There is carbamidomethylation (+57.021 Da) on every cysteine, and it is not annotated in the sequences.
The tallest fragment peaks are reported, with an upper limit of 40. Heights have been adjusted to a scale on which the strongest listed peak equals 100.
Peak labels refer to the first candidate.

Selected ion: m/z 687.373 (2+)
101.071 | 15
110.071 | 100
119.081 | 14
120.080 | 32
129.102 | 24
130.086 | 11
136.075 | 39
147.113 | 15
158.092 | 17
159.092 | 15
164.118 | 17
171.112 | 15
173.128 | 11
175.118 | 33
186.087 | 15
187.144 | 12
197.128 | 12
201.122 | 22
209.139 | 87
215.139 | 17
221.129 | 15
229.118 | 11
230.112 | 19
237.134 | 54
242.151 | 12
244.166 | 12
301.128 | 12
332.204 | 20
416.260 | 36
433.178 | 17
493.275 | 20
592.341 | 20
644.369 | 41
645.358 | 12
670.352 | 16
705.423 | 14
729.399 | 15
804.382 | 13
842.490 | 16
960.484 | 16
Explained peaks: {"110.071": "immonium H", "136.075": "immonium Y", "209.139": "a2", "237.134": "b2", "301.128": "internal-HY", "332.204": "b3-H2O", "433.178": "y3", "493.275": "internal-IEIH", "592.341": "b5", "729.399": "b6", "842.490": "b7"}
Leading candidate: HVIEIHIVHYN
Match probability: 95%
Bond coverage: 5 of 10
Source protein: Carbonic anhydrase 6 (CA6, P23280)
Residues: 133-143
Species: Homo sapiens
Observed mass: 1372.731 Da
Termini: one end was not made by the enzyme

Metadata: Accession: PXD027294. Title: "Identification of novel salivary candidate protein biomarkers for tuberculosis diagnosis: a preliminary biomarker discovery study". In terms of species, the sample is from Homo sapiens. Recorded for this sample: material: saliva. Enzyme used for proteolysis: trypsin. Mass spectrometer Q Exactive, fragmentation HCD.